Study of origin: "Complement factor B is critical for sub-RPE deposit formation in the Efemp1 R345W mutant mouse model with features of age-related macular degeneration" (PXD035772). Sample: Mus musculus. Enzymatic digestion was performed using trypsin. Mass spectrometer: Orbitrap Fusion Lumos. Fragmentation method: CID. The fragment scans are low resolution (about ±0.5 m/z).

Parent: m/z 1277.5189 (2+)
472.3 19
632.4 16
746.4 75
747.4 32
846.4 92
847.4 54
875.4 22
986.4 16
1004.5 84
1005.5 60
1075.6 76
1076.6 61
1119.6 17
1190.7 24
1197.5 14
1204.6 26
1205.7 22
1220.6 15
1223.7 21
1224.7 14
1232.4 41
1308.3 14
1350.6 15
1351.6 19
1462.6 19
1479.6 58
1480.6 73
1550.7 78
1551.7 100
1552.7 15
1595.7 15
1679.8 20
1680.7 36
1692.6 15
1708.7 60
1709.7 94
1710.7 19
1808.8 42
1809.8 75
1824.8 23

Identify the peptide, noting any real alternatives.
(tmt)-LEC(cam)VDNDEC(cam)ADEEPAC(cam)EGGR [0.99]

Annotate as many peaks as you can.
846.4  b5
1004.5  y9
1550.7  b11
1075.6  b7
746.4  y7
1076.6  b7 M+1
1005.5  y9 M+1
1708.7  y15
1479.6  y13
847.4  b5 M+1
1808.8  b13
747.4  y7 M+1
1204.6  b8
1190.7  y11
1205.7  b8 M+1
875.4  y8
1679.8  b12
472.3  b2
1462.6  y13-NH3
1119.6  y10
632.4  b3
986.4  y9-H2O
1350.6  y12

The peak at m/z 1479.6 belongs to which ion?
m/z 1479.6 represents y13, namely the last 13 residues (ECADEEPACEGGR), charge 1+.